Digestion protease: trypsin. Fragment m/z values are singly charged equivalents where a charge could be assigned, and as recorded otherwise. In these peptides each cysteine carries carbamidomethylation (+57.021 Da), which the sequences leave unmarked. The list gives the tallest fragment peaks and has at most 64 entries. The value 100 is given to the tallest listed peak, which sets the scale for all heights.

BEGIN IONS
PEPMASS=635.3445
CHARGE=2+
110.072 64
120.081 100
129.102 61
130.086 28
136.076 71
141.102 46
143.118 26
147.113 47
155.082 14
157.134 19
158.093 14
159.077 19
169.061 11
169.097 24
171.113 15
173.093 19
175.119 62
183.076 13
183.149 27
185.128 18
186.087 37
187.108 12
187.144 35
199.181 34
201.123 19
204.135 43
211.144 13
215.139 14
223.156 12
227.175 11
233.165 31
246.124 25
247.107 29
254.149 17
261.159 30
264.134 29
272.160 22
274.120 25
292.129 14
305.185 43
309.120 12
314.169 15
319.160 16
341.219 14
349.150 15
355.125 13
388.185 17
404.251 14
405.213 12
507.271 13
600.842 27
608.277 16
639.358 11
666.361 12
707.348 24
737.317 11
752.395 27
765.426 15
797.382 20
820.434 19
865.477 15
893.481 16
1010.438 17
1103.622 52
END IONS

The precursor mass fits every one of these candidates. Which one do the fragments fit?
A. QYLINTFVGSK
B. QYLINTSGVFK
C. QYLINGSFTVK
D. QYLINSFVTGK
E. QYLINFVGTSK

Option D. How many b and y ions match? 5 for A, 6 for B, 5 for C, 8 for D and 5 for E.

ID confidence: 0.99
Assignments: 147.113 is y1+ | 204.135 is y2+ | 305.185 is y3+ | 404.251 is y4+ | 752.395 is y7+ | 865.477 is y8+ | 292.129 is b2+ | 405.213 is b3+ | 129.102 is y1-H2O+ | 130.086 is y1-NH3+ | 187.108 is y2-NH3+ | 274.120 is b2-H2O+ | 388.185 is b3-NH3+ | 264.134 is a2+ | 341.219 is int(LIN) | 349.150 is int(NSF) | 120.081 is imm. F | 136.076 is imm. Y